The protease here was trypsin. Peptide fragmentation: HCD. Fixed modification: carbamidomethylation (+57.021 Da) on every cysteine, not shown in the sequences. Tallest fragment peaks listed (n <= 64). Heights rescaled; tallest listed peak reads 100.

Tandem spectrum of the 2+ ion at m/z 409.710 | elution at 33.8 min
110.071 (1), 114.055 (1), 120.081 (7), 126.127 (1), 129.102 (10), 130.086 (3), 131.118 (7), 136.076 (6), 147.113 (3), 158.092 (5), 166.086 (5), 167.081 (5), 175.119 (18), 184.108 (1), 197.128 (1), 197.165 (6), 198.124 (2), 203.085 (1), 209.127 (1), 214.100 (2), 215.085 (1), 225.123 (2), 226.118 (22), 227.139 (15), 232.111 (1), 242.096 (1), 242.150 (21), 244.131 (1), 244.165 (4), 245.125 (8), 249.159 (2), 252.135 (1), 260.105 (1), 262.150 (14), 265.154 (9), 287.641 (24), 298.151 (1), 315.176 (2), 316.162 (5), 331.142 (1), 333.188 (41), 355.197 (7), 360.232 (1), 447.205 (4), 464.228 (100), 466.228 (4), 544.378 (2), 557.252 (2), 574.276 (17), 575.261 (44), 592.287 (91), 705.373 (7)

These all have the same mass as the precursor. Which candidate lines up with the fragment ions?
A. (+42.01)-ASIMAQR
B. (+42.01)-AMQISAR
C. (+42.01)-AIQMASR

Option C. Totals of matched b and y ions: 3 for A, 4 for B and 9 for C.

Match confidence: probable, 90%
Peak assignments:
ion	m/z
y(4)	464.228
y(5)	592.287
y(5)-NH3	575.261
y(3)	333.188
y(5)-H2O++	287.641
internal IQ	242.150
y(1)	175.119
y(5)-H2O	574.276
b(2)	227.139
y(2)	262.150
y(2)-NH3	245.125
b(3)	355.197
y(6)	705.373
y(3)-NH3	316.162
y(1)-NH3	158.092
y(4)-NH3	447.205
y(3)-H2O	315.176
internal MA	203.085
internal QM	260.105
internal QMA	331.142
internal QM-CO	232.111
b(2)-H2O	209.127
b(1)	114.055